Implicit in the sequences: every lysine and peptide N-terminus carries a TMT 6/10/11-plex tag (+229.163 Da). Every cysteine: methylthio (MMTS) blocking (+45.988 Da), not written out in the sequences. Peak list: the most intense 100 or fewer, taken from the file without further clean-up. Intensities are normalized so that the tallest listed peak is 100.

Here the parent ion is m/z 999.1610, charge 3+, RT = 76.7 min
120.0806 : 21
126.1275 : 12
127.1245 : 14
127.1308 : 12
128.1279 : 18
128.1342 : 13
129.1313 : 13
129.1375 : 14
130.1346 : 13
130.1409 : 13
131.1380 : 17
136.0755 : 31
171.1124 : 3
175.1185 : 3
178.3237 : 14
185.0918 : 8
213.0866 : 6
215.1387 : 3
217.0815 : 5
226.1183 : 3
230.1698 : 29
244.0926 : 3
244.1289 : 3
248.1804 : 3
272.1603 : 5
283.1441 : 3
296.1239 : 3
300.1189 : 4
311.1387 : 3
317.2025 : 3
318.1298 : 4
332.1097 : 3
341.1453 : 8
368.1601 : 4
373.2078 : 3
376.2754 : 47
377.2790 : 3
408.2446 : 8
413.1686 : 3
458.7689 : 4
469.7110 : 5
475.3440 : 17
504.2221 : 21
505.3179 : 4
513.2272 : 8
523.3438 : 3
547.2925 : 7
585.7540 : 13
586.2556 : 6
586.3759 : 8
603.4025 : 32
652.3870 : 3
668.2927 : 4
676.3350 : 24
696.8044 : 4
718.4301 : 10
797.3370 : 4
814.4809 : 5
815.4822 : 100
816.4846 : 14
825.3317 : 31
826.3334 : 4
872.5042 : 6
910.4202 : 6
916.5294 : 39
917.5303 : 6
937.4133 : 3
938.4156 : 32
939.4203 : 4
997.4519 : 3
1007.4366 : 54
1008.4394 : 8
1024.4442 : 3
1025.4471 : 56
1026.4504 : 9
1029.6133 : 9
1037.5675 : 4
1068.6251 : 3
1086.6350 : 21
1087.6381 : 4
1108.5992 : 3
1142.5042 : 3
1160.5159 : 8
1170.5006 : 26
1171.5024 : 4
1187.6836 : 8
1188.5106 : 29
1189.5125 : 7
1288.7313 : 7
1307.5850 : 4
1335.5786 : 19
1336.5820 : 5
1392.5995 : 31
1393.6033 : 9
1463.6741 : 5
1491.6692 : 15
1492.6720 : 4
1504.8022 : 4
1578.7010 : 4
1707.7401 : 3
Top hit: STEECLSYFGVSETTGLTPDQVK
Reliability: secure, 99%
Elemental formula: C124[13C]8H209N27[15N]2O45S2
Calculated mass: 2994.4608 Da
Precursor mass error: +0.1 ppm
Backbone bonds with an ion: 21 of 22
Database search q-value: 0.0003
Measured neutral mass: 2994.461 Da
Order not shown by the fragments: T2-E3
Peaks accounted for:
Imm-F 120.0806
reporter 126.1275
reporter 127.1245
reporter 127.1308
reporter 128.1279
reporter 128.1342
reporter 129.1313
reporter 129.1375
reporter 130.1346
reporter 130.1409
reporter 131.1380
Imm-Y 136.0755
internal GL 171.1124
internal PD-CO 185.0918
internal PD 213.0866
internal LT 215.1387
internal SE 217.0815
internal GVS-H2O 226.1183
cleaved tag 230.1698
internal DQ 244.0926
internal GVS 244.1289
internal TGL 272.1603
internal YF-CO 283.1441
internal SET-H2O 300.1189
internal YF 311.1387
b1 317.2025
internal SET 318.1298
internal PDQ 341.1453
internal YFG 368.1601
internal TTGL 373.2078
y1 376.2754
y1 M+1 377.2790
y5 2+ 408.2446
y6 2+ 458.7689
y2 475.3440
b3 547.2925
y3-NH3 586.3759
y3 603.4025
b4 676.3350
y4 718.4301
a5 797.3370
y5 815.4822
y5 M+1 816.4846
b5 825.3317
b5 M+1 826.3334
a6 910.4202
y6 916.5294
y6 M+1 917.5303
b6 938.4156
b6 M+1 939.4203
a7 997.4519
b7-H2O 1007.4366
b7-H2O M+1 1008.4394
b7 1025.4471
b7 M+1 1026.4504
y7 1029.6133
y8-H2O 1068.6251
y8 1086.6350
y8 M+1 1087.6381
a8 1160.5159
b8-H2O 1170.5006
b8-H2O M+1 1171.5024
y9 1187.6836
b8 1188.5106
b8 M+1 1189.5125
y10 1288.7313
a9 1307.5850
b9 1335.5786
b9 M+1 1336.5820
b10 1392.5995
b10 M+1 1393.6033
a11 1463.6741
b11 1491.6692
b11 M+1 1492.6720
y12 1504.8022
b12 1578.7010
b13 1707.7401

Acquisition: Organism(s): Mus musculus. Sample conditions: strain: C57BL/6J; material: quadriceps muscle; extract: TiO2 phosphopeptide enrichment (acetyl-lysine flow-through); sex: female; mixed groups: young, aged, aged + Corylin, pooled reference. Peptides were generated by digestion with trypsin. Spectra from Orbitrap Fusion Lumos.